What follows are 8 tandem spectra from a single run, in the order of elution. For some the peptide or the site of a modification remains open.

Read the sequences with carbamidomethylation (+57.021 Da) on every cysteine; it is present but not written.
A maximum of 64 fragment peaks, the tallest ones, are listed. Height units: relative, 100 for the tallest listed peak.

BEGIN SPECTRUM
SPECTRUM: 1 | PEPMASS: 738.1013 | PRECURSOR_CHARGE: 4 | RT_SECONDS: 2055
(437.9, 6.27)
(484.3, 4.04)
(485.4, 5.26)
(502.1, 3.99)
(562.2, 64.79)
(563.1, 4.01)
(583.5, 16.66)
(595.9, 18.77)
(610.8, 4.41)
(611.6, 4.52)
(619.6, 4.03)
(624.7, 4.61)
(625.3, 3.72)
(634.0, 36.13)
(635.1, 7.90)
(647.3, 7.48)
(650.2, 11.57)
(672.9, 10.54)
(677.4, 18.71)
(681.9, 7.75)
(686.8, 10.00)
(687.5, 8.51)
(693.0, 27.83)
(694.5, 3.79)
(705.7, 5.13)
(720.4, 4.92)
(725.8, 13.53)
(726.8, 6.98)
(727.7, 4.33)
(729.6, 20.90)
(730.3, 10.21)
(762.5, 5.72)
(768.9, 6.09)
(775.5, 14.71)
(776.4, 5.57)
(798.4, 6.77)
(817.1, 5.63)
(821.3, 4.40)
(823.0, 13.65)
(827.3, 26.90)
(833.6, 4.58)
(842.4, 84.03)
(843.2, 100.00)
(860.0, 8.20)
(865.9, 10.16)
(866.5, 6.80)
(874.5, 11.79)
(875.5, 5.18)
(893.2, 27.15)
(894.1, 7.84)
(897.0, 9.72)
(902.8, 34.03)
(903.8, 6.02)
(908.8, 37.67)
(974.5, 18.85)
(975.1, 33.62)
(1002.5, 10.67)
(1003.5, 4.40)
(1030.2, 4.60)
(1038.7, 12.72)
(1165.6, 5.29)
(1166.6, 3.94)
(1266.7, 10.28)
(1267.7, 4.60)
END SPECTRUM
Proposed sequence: ILQEYQVQYTPQGDSDDGKGN[Deamidated]QTVHK
Confidence in the match: 60%
Also possible: ILQEYQVQYTPQGDSDDGKGNQ[Deamidated]TVHK, probability 20%; ILQEYQVQYTPQ[Deamidated]GDSDDGKGNQTVHK, probability 5%; anything else, probability 15%
Annotation, assuming the first: 485.4 y9^2, 562.2 y16^3, 583.5 b9^2, 595.9 y17^3, 634.0 b10^2, 647.3 b5, 650.2 y18^3, 725.8 y20^3, 730.3 y14^2, 775.5 b6, 776.4 b6+i, 823.0 y22^3, 842.4 y16^2, 865.9 y23^3, 874.5 b7, 875.5 b7+i, 893.2 y17^2, 908.8 y24^3, 974.5 y18^2, 1002.5 b8, 1003.5 b8+i, 1038.7 y19^2, 1165.6 b9, 1166.6 b9+i, 1266.7 b10, 1267.7 b10+i

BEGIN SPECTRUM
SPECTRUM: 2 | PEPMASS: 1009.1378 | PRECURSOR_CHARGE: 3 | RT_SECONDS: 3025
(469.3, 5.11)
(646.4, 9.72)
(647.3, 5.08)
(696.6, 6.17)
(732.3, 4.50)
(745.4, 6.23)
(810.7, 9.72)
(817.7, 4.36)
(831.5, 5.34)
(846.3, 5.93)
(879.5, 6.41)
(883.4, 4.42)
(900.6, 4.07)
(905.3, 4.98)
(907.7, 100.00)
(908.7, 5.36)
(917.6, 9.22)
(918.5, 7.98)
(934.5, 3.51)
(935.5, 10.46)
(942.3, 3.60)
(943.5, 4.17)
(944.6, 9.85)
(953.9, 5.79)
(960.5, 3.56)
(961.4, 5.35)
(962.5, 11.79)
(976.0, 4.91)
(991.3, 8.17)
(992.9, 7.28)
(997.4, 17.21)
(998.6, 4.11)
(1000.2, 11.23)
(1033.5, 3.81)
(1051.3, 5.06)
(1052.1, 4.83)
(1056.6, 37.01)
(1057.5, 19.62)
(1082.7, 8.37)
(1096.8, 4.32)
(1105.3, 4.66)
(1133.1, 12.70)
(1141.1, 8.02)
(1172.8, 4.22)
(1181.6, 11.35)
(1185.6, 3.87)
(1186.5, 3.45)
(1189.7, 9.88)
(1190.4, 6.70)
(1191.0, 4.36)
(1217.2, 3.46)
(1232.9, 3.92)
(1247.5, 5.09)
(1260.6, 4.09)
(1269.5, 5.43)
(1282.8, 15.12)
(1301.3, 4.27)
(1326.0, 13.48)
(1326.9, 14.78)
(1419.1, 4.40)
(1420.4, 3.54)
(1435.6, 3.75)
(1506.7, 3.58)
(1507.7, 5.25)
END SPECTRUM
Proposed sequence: STSVSGEIYTLEHN[Deamidated]DGSQSDTAVGTVGAGGK
Confidence in the match: 55%
Also possible: anything else, probability 45%
Annotation: 646.4 y8, 647.3 y8+i, 696.6 y16^2, 745.4 y9, 917.6 y11, 935.5 y20-18^2, 944.6 y20^2, 953.9 b18^2, 997.4 b19^2 or a10, 1133.1 y23^2, 1141.1 b22^2, 1181.6 b23-18^2, 1189.7 y24^2, 1282.8 y26^2, 1326.0 y27^2, 1419.1 y29^2, 1506.7 y17

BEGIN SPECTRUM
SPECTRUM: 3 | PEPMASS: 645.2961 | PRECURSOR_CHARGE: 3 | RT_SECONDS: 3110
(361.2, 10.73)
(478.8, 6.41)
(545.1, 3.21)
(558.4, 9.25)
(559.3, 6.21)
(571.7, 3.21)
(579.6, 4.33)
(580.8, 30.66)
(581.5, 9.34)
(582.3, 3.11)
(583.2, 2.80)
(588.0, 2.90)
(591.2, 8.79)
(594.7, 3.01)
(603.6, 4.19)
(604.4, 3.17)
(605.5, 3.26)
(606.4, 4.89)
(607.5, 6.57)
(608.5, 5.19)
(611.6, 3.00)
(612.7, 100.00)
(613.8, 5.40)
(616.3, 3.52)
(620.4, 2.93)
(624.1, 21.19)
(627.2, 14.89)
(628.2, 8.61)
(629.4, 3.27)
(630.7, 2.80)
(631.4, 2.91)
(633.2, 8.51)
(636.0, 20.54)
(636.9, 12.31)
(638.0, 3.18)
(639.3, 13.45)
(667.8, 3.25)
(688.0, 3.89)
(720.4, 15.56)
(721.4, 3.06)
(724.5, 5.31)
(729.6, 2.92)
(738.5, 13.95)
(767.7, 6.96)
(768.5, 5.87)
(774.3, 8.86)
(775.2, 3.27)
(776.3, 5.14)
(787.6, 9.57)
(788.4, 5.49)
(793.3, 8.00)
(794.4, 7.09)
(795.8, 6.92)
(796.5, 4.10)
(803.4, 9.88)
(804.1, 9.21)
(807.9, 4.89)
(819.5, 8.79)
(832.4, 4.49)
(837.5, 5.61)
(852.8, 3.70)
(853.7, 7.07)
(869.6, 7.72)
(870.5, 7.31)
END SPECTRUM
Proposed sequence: VPM[Oxidation]N[Deamidated]TVDFGHVTEEWR
Confidence in the match: 90%
Annotation: 361.2 y2, 558.4 b10^2, 580.8 y9^2, 612.7 y15^3, 720.4 y5, 721.4 y5+i, 738.5 y12^2, 774.3 b7, 775.2 b7+i, 787.6 b14^2, 819.5 y6

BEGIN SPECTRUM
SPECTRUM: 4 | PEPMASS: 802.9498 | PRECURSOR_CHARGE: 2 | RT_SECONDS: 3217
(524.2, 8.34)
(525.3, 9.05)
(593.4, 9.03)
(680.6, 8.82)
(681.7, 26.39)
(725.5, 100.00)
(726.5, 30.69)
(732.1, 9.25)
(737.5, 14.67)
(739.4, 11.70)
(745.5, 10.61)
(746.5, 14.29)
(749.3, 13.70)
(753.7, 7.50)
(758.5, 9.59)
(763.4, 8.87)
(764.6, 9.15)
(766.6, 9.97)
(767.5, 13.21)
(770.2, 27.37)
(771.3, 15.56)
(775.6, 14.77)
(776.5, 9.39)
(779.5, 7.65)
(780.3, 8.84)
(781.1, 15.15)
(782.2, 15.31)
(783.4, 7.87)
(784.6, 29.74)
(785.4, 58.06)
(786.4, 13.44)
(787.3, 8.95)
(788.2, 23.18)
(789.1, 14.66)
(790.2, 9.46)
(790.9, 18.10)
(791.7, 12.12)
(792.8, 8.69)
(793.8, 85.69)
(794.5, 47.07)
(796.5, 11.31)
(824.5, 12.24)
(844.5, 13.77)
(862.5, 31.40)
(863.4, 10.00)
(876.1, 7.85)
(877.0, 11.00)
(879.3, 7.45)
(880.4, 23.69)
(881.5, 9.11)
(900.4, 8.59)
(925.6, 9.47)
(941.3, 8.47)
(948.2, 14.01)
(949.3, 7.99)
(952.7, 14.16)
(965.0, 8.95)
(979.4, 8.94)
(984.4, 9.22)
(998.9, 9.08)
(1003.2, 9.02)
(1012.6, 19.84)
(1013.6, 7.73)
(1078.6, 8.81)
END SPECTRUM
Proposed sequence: ITM[Oxidation]TQSTVPLNLIR at M+2
Confidence in the match: 45%
Also possible: anything else, probability 55%
Annotation: 725.5 y6, 726.5 y6+i, 779.5 b7, 793.8 prec-17^2, 824.5 y7, 925.6 y8, 1012.6 y9, 1013.6 y9+i

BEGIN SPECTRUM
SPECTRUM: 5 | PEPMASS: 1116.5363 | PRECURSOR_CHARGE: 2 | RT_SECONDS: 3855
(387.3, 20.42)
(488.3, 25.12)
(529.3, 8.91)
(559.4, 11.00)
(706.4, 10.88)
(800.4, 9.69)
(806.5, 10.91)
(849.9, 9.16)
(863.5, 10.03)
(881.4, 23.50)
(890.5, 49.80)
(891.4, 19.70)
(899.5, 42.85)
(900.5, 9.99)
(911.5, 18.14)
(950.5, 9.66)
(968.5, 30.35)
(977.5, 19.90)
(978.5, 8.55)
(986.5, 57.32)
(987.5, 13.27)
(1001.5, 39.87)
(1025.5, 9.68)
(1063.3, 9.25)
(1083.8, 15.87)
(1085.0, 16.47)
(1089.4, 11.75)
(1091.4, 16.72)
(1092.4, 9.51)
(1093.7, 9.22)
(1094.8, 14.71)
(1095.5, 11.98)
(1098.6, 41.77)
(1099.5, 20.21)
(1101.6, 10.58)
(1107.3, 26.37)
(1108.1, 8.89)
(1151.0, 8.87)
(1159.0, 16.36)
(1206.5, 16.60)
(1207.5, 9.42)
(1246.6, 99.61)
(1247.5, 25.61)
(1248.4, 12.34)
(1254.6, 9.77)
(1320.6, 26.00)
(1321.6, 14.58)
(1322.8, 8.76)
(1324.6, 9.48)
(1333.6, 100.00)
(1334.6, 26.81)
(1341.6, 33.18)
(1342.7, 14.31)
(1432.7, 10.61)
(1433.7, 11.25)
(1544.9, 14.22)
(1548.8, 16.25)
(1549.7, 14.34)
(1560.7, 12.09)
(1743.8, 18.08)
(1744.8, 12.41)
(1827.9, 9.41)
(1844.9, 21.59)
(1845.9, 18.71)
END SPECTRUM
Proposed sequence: VEVEILDLNDNSPSFATPDR at M+1
Confidence in the match: 65%
Also possible: VEVEILDLNDN[Deamidated]SPSFATPDR, probability 20%; anything else, probability 15%
Annotation, assuming the first: 387.3 y3, 488.3 y4, 559.4 y5, 706.4 y6, 890.5 y8, 891.4 y8+i, 911.5 b8, 977.5 y9, 978.5 y9+i, 1025.5 b9, 1091.4 y10, 1092.4 y10+i, 1107.3 prec-18^2, 1206.5 y11, 1207.5 y11+i, 1254.6 b11, 1320.6 y12, 1321.6 y12+i, 1324.6 b12-17, 1341.6 b12, 1342.7 b12+i, 1433.7 y13, 1548.8 y14, 1549.7 y14+i, 1743.8 b16, 1744.8 b16+i, 1827.9 b17-17, 1844.9 b17, 1845.9 b17+i

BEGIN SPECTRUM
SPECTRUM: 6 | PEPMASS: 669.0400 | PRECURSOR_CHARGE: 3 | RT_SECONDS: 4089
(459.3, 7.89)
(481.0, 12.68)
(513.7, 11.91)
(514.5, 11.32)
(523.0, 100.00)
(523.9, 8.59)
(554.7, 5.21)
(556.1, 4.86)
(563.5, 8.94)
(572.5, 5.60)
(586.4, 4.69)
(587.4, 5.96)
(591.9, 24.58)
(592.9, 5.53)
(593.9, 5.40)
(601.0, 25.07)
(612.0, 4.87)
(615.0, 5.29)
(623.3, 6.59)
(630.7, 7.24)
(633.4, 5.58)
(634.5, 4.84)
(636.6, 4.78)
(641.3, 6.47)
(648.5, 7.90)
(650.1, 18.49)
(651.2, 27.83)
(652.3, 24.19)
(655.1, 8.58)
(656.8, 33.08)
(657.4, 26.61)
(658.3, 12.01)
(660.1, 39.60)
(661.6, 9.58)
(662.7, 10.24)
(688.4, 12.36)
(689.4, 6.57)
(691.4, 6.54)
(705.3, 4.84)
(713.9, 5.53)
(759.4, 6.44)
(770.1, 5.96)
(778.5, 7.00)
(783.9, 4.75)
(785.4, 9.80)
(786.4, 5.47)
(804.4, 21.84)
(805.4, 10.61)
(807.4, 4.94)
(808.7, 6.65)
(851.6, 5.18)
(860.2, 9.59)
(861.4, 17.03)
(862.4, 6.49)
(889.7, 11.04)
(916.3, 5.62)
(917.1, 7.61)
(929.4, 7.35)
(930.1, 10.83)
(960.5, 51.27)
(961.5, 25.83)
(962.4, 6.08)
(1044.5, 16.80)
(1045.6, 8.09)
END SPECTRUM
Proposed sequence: TALYELLGVPSTATQAQIK at M+1
Confidence in the match: 99%
Annotation: 459.3 y4, 481.0 b9^2, 523.0 y10^2, 572.5 y11^2, 587.4 y5, 591.9 y12-18^2, 601.0 y12^2, 623.3 b12^2, 650.1 b13-18^2, 657.4 y13^2, 662.7 prec-18^3, 688.4 y6, 689.4 y6+i, 691.4 b6, 713.9 y14^2, 759.4 y7, 778.5 y15^2, 804.4 b7, 805.4 b7+i, 860.2 y16^2, 861.4 b8, 862.4 b8+i, 960.5 b9, 961.5 b9+i, 1044.5 y10, 1045.6 y10+i

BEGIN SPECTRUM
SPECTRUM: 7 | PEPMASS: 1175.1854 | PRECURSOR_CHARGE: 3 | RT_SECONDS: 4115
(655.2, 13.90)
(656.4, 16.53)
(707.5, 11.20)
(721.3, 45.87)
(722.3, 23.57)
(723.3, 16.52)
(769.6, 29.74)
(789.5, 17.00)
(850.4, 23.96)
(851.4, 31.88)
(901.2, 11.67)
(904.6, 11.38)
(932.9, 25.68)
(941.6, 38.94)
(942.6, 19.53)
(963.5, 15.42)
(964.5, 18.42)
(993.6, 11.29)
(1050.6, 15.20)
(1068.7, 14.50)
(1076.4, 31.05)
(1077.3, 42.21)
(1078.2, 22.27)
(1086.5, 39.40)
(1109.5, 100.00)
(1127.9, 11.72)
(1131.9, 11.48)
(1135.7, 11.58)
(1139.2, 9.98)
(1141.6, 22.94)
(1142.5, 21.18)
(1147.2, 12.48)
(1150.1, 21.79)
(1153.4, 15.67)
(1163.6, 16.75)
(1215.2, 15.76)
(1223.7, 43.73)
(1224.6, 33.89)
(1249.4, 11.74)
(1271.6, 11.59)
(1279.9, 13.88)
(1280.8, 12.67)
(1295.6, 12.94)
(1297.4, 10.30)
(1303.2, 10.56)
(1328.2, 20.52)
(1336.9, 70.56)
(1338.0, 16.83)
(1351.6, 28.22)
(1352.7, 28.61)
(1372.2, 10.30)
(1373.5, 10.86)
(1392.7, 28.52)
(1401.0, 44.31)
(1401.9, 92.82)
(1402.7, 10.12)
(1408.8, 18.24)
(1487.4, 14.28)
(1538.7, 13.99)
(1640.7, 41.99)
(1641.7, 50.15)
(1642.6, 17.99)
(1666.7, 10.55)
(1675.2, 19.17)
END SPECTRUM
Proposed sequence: HIDLVEGDEGRM[Oxidation]CINTEWGAFGDDGSLEDIR at M+1
Confidence in the match: 55%
Also possible: HIDLVEGDEGRM[Oxidation]CIN[Deamidated]TEWGAFGDDGSLEDIR, probability 30%; anything else, probability 15%
Annotation, assuming the first: 707.5 b6, 769.6 y14^2, 789.5 y7, 904.6 y8, 941.6 y17^2, 993.6 b17^2, 1076.4 y10, 1086.5 b18^2, 1141.6 b20-18^2, 1215.2 b21-18^2, 1223.7 y11, 1224.6 y11+i, 1351.6 y13, 1352.7 y13+i, 1408.8 y25^2, 1641.7 b14, 1642.6 b14+i, 1666.7 y15, 1675.2 b30^2

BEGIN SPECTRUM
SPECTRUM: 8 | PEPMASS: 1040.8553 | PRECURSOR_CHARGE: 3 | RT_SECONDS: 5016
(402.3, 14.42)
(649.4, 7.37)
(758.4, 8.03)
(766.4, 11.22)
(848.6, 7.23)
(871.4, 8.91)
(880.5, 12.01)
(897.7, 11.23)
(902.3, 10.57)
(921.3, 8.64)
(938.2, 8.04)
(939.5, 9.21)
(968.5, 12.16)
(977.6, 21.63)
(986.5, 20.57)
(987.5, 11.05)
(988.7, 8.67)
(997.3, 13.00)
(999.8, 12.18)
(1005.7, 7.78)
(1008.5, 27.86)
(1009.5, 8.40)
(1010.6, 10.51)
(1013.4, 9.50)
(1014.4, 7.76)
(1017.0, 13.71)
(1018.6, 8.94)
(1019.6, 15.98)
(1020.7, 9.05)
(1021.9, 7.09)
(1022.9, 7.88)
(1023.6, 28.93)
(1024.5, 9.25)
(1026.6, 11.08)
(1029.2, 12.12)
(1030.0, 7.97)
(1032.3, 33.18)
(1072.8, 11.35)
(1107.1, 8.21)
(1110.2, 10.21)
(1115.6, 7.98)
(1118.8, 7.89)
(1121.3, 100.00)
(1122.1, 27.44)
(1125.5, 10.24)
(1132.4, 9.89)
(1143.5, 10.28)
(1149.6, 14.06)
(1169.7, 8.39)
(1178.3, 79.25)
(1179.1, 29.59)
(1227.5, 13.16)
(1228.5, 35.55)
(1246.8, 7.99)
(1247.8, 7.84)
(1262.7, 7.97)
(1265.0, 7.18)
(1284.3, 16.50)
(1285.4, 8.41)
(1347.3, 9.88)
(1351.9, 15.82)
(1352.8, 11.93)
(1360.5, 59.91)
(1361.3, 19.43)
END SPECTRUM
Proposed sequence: VYGSFLVNPEPGYNVSLLYDLENLPASK and a sodium ion in place of a proton (+21.982 Da), position not fixed by the fragments
Confidence in the match: 40%
Also possible: anything else, probability 60%
Annotation: 402.3 y4, 649.4 b6-18, 758.4 y7, 766.4 b7, 871.4 y8, 880.5 b8, 968.5 y9-18, 977.6 b9, 986.5 y9, 987.5 y9+i, 997.3 y18^2, 1072.8 y19^2, 1121.3 y20^2, 1125.5 b20^2, 1149.6 y10, 1178.3 y21^2, 1227.5 y22^2, 1246.8 b22^2, 1262.7 y11, 1284.3 y23^2, 1360.5 b24^2

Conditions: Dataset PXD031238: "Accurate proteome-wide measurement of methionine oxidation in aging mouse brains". The sample originates from Mus musculus. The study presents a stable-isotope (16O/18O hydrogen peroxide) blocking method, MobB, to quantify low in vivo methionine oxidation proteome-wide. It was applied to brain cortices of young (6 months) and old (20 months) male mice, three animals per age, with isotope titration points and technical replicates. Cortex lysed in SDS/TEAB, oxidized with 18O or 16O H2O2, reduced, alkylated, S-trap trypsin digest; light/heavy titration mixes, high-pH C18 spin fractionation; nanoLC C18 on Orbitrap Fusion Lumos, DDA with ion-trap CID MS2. Sample details: strain: C57BL/6; material: brain cortex. Proteolysis was carried out with trypsin. Data were collected with CID fragmentation on Orbitrap Fusion Lumos. Expect fragment mass errors of up to 0.5 m/z.